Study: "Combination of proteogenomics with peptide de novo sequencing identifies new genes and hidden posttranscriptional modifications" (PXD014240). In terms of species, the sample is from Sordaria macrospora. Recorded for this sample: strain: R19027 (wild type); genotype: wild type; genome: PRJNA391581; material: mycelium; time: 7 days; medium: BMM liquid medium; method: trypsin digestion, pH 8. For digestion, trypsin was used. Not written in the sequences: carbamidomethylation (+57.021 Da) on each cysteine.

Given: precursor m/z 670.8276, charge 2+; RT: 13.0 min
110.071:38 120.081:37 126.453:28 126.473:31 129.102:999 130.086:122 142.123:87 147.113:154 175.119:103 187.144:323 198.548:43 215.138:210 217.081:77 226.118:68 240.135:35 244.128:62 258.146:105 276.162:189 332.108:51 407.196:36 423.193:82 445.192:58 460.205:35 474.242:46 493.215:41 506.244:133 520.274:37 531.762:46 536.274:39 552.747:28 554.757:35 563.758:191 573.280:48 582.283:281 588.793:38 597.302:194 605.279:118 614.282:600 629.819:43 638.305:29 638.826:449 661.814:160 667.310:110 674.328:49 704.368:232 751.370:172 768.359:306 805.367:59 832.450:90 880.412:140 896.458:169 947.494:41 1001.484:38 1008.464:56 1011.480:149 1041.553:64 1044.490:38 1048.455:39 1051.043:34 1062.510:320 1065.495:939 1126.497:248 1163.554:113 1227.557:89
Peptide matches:
1. ITDDKTMIM(+15.99)EK - 90%
2. ITDDKTM(+15.99)IMEK - 5%
PTMs: oxidation on M9
Chemical formula: C55H97N13O21S2
Theoretical neutral mass: 1339.6363 Da
Matched intensity: 81%
Bond coverage: 10 of 10
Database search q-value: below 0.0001
Neutral mass: 1339.641 Da
Matched peaks, assuming the first: 129.10 (y1-H2O), 130.09 (y1-NH3), 147.11 (y1), 187.14 (a2), 215.14 (b2), 217.08 (int. TD), 244.13 (int. DK), 258.15 (y2-H2O), 332.11 (int. TDD), 423.19 (y3), 445.19 (b4), 460.21 (int. TDDK), 474.24 (y8-CH4SO++), 493.22 (int. TMIM(+15.99)), 506.24 (y8++), 531.76 (y9-CH4SO++), 536.27 (y4), 554.76 (y9-H2O++), 563.76 (y9++), 573.28 (b5), 582.28 (y10-CH4SO++), 605.28 (y10-H2O++), 614.28 (y10++), 638.83 (prec-CH4SO++), 661.81 (prec-H2O++), 667.31 (y5), 674.33 (b6), 704.37 (y6-CH4SO), 768.36 (y6), 805.37 (b7), 896.46 (y7), 1011.48 (y8), 1048.46 (b9-NH3), 1062.51 (y9-CH4SO), 1065.50 (b9), 1126.50 (y9), 1163.55 (y10-CH4SO), 1227.56 (y10)